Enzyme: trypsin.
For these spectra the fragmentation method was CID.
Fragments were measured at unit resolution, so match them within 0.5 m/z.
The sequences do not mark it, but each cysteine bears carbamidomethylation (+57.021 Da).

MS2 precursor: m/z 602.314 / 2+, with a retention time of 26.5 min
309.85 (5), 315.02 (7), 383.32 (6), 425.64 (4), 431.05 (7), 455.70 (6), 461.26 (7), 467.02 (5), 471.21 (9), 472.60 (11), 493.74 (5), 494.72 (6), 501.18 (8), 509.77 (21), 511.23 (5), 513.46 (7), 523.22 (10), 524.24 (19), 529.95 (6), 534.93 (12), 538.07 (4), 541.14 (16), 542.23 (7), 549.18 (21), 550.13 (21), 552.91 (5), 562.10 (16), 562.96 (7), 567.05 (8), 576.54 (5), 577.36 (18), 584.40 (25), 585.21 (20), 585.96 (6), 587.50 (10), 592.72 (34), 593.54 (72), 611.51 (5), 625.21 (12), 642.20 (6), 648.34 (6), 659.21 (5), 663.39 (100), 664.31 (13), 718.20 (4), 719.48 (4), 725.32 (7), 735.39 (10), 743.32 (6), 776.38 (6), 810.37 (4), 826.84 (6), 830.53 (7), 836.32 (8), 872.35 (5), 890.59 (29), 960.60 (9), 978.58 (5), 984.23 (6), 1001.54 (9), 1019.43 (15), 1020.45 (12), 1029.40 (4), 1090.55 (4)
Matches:
* LAENITTEQGK: very high
PTMs: none
Molecular formula: C50H86N14O20
Theoretical neutral mass: 1202.6143 Da
Explained intensity: 48%
Bond coverage: 7 of 10
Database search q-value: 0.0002
Neutral mass: 1202.613 Da
Order taken from the database: E8-K11
Assigned peaks: 663.39 (y6), 593.54 (parent-H2O^2+), 890.59 (y8), 524.24 (b5-NH3), 562.10 (y5), 541.14 (b5), 1019.43 (y9), 664.31 (y6 13C), 625.21 (b6-NH3), 1020.45 (y9 13C), 523.22 (b5-H2O), 725.32 (b7-H2O), 315.02 (y3-NH3), 461.26 (y4), 562.96 (y5 13C), 542.23 (b5 13C), 776.38 (y7), 642.20 (b6), 743.32 (b7), 1090.55 (y10)